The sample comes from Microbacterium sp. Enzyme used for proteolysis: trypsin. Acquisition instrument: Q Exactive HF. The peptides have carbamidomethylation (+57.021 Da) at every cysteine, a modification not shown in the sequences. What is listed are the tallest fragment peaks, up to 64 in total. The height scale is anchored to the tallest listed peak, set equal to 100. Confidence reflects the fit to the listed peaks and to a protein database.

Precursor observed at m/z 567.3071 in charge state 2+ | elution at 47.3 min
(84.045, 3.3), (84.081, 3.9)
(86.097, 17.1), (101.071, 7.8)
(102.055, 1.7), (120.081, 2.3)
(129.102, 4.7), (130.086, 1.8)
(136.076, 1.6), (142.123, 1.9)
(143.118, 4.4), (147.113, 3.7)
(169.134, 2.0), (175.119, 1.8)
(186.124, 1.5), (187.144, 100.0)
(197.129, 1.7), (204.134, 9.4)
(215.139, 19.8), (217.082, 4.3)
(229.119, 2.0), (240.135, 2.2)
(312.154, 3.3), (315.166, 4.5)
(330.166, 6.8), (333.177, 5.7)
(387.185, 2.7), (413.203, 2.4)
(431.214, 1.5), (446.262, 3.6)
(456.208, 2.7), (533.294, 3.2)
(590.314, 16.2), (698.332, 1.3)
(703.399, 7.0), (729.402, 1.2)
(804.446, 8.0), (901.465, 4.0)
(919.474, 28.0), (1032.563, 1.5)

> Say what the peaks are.
84.045 Imm-E-H2O, 84.081 Imm-K-NH3, 86.097 Imm-L/I, 102.055 Imm-E, 129.102 y1-H2O, 130.086 y1-NH3, 147.113 y1, 186.124 y2-H2O, 187.144 a2, 197.129 b2-H2O, 204.134 y2, 215.139 b2, 217.082 int(DT), 229.119 int(LD), 312.154 b3-H2O, 315.166 y3-H2O, 330.166 b3, 333.177 y3, 387.185 int(DTLG), 413.203 b4-H2O, 431.214 b4, 446.262 y4, 533.294 y5, 590.314 y6, 703.399 y7, 804.446 y8, 901.465 y9-H2O, 919.474 y9, 1032.563 y10

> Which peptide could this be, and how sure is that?
TLDTLGSLEGK [confident, 99%]